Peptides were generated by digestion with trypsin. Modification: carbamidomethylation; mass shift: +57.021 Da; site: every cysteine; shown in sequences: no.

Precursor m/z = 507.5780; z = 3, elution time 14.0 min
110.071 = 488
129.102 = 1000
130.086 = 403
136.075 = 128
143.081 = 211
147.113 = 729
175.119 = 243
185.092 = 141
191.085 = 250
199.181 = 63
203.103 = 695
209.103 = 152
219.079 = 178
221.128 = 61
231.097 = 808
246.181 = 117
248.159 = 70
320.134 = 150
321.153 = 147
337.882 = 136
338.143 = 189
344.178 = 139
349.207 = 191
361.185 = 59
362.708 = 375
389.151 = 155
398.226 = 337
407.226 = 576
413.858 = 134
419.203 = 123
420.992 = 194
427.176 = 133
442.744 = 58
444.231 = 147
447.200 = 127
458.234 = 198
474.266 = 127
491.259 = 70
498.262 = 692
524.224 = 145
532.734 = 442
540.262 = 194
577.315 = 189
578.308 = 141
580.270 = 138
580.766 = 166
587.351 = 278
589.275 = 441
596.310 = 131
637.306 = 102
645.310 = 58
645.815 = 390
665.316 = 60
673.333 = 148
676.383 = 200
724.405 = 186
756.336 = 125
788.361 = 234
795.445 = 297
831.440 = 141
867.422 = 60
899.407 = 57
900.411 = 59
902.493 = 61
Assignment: TEIIGNHTDHNGGR
Match confidence: 99%
Modified residues: none | Calculated mass: 1519.7128 Da | Intensity explained: 32% | Cleavages seen: 7 of 13 | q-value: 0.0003
Fragment ions:
110.071 = 488 <imm(H)>
129.102 = 1000 <n/a>
130.086 = 403 <n/a>
136.075 = 128 <n/a>
143.081 = 211 <n/a>
147.113 = 729 <n/a>
175.119 = 243 <y1>
185.092 = 141 <n/a>
191.085 = 250 <n/a>
199.181 = 63 <n/a>
203.103 = 695 <a2>
209.103 = 152 <n/a>
219.079 = 178 <n/a>
221.128 = 61 <n/a>
231.097 = 808 <b2>
246.181 = 117 <n/a>
248.159 = 70 <n/a>
320.134 = 150 <n/a>
321.153 = 147 <n/a>
337.882 = 136 <n/a>
338.143 = 189 <n/a>
344.178 = 139 <b3>
349.207 = 191 <n/a>
361.185 = 59 <n/a>
362.708 = 375 <n/a>
389.151 = 155 <n/a>
398.226 = 337 <n/a>
407.226 = 576 <n/a>
413.858 = 134 <n/a>
419.203 = 123 <n/a>
420.992 = 194 <n/a>
427.176 = 133 <n/a>
442.744 = 58 <n/a>
444.231 = 147 <n/a>
447.200 = 127 <y8 2+>
458.234 = 198 <n/a>
474.266 = 127 <n/a>
491.259 = 70 <n/a>
498.262 = 692 <n/a>
524.224 = 145 <y10-NH3 2+>
532.734 = 442 <y10 2+>
540.262 = 194 <y5>
577.315 = 189 <n/a>
578.308 = 141 <n/a>
580.270 = 138 <y11-H2O 2+>
580.766 = 166 <y11-NH3 2+>
587.351 = 278 <n/a>
589.275 = 441 <y11 2+>
596.310 = 131 <n/a>
637.306 = 102 <y12-NH3 2+>
645.310 = 58 <n/a>
645.815 = 390 <y12 2+>
665.316 = 60 <n/a>
673.333 = 148 <n/a>
676.383 = 200 <n/a>
724.405 = 186 <n/a>
756.336 = 125 <y7>
788.361 = 234 <n/a>
795.445 = 297 <n/a>
831.440 = 141 <n/a>
867.422 = 60 <n/a>
899.407 = 57 <n/a>
900.411 = 59 <n/a>
902.493 = 61 <n/a>